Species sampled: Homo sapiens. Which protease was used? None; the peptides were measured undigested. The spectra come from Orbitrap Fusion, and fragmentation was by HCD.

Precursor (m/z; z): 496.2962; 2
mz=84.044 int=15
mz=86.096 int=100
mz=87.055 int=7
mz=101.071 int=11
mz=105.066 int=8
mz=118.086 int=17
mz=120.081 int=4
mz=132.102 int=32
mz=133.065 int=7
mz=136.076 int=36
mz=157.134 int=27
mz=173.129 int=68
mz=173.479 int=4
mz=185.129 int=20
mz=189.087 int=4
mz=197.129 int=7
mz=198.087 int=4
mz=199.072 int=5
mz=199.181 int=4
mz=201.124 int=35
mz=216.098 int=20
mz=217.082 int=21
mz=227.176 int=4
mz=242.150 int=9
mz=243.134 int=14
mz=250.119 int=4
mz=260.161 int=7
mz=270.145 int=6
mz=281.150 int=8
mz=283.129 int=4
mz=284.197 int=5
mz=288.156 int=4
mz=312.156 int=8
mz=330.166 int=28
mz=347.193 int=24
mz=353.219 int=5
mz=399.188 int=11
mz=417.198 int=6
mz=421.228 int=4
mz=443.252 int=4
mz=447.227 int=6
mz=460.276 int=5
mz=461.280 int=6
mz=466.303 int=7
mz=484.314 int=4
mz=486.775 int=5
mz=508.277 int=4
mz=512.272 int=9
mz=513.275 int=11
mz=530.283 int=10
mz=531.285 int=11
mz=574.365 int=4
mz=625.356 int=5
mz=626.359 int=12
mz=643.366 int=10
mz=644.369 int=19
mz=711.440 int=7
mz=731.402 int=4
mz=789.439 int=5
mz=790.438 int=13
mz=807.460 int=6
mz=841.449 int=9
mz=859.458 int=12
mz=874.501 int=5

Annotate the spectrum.
imm. L/I 86.10
imm. N 87.06
y1 118.09
imm. Y 136.08
a2 157.13
b2 185.13
y2 281.15
b3 284.20
b4-H2O 353.22
b5-H2O 466.30
b5 484.31
y4 508.28
b7 711.44
y7-NH3 790.44
y7 807.46
b8 874.50

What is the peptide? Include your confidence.
AIVSILNYV
Confidence: very high, 99%
Not ruled out: n/a

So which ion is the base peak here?
Peak m/z 86.096 -> imm. L/I: the immonium ion of leucine or isoleucine.